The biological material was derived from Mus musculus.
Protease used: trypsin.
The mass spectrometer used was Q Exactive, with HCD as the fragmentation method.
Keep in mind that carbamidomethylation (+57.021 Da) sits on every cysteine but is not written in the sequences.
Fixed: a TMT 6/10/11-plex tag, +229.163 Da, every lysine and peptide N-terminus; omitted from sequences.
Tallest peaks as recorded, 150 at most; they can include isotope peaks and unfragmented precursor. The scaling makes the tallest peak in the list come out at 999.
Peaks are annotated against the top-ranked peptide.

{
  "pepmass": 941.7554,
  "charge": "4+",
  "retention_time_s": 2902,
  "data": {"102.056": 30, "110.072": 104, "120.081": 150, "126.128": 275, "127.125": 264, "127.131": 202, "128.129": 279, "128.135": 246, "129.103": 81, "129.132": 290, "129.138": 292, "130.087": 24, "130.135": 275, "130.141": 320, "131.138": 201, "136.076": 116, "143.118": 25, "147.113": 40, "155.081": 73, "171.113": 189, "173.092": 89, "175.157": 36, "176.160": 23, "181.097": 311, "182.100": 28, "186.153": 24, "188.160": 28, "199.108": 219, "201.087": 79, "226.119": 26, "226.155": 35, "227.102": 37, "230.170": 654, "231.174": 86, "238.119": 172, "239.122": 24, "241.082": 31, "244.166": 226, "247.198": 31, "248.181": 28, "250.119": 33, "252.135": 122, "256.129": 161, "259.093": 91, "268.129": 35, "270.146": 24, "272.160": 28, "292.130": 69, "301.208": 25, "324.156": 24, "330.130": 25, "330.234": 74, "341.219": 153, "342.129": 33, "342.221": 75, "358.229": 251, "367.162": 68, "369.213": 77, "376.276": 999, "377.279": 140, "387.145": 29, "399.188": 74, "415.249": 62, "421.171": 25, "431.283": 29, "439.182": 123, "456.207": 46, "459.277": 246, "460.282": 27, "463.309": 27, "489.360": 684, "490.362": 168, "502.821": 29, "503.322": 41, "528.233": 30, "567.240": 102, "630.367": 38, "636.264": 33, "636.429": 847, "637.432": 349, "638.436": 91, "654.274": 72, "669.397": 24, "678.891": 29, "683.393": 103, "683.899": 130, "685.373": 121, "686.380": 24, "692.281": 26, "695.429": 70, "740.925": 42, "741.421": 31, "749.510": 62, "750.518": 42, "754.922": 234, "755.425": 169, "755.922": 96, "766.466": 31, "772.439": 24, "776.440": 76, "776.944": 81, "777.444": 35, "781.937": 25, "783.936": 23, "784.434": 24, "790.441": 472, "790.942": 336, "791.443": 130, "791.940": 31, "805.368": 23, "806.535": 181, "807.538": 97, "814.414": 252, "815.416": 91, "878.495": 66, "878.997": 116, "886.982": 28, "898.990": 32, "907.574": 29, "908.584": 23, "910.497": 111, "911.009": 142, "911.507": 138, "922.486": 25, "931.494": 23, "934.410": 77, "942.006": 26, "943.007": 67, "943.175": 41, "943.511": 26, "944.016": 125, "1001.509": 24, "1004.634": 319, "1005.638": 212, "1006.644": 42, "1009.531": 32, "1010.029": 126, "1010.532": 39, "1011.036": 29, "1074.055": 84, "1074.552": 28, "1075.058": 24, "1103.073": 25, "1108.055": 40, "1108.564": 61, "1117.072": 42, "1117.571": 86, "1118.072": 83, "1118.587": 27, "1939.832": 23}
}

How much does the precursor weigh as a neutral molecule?
3762.992 Da. Working: subtract the proton mass 1.00728 from the m/z, then multiply by 4.

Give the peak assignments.
m/z 102.056: Imm-E
m/z 120.081: Imm-F
m/z 126.128: reporter
m/z 127.125: reporter
m/z 127.131: reporter
m/z 128.129: reporter
m/z 128.135: reporter
m/z 129.132: reporter
m/z 129.138: reporter
m/z 130.135: reporter
m/z 130.141: reporter
m/z 131.138: reporter
m/z 143.118: GI-CO internal
m/z 155.081: TA-H2O internal
m/z 171.113: GI internal
m/z 173.092: TA internal
m/z 181.097: TP-H2O internal
m/z 182.100: TP-H2O internal M+1
m/z 199.108: TP internal
m/z 201.087: AE internal
m/z 227.102: PE internal
m/z 230.170: tag ion
m/z 231.174: tag ion M+1
m/z 238.119: PTG-H2O internal
m/z 239.122: PTG-H2O internal M+1
m/z 241.082: EE-H2O internal
m/z 252.135: PTA-H2O internal
m/z 256.129: PTG internal
m/z 259.093: EE internal
m/z 270.146: PTA internal
m/z 272.160: TGI internal
m/z 324.156: EPP internal
m/z 330.130: AEE internal
m/z 330.234: a1
m/z 342.129: PED internal
m/z 358.229: b1
m/z 369.213: PTGI internal
m/z 376.276: y1
m/z 377.279: y1 M+1
m/z 399.188: PTAE internal
m/z 431.283: a2
m/z 439.182: PPED internal
m/z 459.277: b2
m/z 460.282: b2 M+1
m/z 489.360: y2
m/z 490.362: y2 M+1
m/z 502.821: y7²⁺
m/z 528.233: PTAEE internal
m/z 567.240: PPEDQ internal
m/z 636.429: y3
m/z 637.432: y3 M+1
m/z 638.436: y3 M+2
m/z 654.274: PPEDQS internal
m/z 683.393: b8²⁺
m/z 683.899: b8²⁺ M+1
m/z 685.373: b4
m/z 686.380: b4 M+1
m/z 695.429: PPKE(+14.02) internal
m/z 749.510: y4
m/z 750.518: y4 M+1
m/z 754.922: b9²⁺
m/z 755.425: b9²⁺ M+1
m/z 755.922: b9²⁺ M+2
m/z 766.466: PPKE(+14.02)A internal
m/z 790.441: b10²⁺
m/z 790.942: b10²⁺ M+1
m/z 791.443: b10²⁺ M+2
m/z 791.940: b10²⁺ M+3
m/z 806.535: y5
m/z 807.538: y5 M+1
m/z 814.414: b5
m/z 815.416: b5 M+1
m/z 878.495: b12-H2O²⁺
m/z 878.997: b12-H2O²⁺ M+1
m/z 907.574: y6
m/z 908.584: y6 M+1
m/z 922.486: y15-H2O²⁺
m/z 931.494: y15²⁺
m/z 1004.634: y7
m/z 1005.638: y7 M+1
m/z 1006.644: y7 M+2
m/z 1009.531: b14²⁺
m/z 1108.564: b16-NH3²⁺
m/z 1117.072: b16²⁺
m/z 1117.571: b16²⁺ M+1
m/z 1118.072: b16²⁺ M+2

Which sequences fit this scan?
{"QTPEEPPKE(+14.02)APPEDQSPTAEEPTGIFLK": 0.90}

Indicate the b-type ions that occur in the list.
b1, b2, b4, b5, b8, b9, b10, b14 and b16.

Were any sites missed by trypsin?
Yes, 1; the enzyme did not cut after K8.

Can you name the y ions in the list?
y1, y2, y3, y4, y5, y6, y7 and y15.

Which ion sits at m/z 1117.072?
mz=1117.072; ion=b16²⁺; description=the first 16 residues (QTPEEPPKEAPPEDQS), charge 2+